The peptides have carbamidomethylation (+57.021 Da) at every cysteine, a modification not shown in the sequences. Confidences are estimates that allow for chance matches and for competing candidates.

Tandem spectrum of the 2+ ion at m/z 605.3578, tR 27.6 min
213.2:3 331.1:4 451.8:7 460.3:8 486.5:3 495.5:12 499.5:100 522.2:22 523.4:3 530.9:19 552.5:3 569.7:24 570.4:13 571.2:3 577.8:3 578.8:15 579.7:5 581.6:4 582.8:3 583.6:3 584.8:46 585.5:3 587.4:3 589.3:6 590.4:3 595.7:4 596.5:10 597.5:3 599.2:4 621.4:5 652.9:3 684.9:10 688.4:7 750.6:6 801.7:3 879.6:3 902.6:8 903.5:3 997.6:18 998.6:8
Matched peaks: 331.1 = y3 +PSK, 460.3 = y4 +E, 589.3 = y5 +E, 688.4 = y6 +V, 997.6 = y9 +PVL, 499.5 = y9^2, 213.2 = b2 +VL, 522.2 = b5 +PVL, 621.4 = b6 +V, 750.6 = b7 +E, 879.6 = b8 +E, 571.2 = y5-H2O, 596.5 = p-H2O^2, 590.4 = y5+i, 998.6 = y9+i
Peptide matches:
- VLPVLVEEPSK | high
Monoisotopic mass: 1208.7016 Da
Mass error: -0.5 ppm
Matched intensity: 50%
Cleavages seen: 5 of 10
Organism: Eubacterium limosum
Measured neutral mass: 1208.701 Da

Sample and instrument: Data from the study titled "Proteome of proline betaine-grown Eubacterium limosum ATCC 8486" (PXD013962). Organism of origin: Eubacterium limosum. Digested with trypsin. Instrument of acquisition: Orbitrap Fusion. Fragment m/z values are accurate only to about 0.5.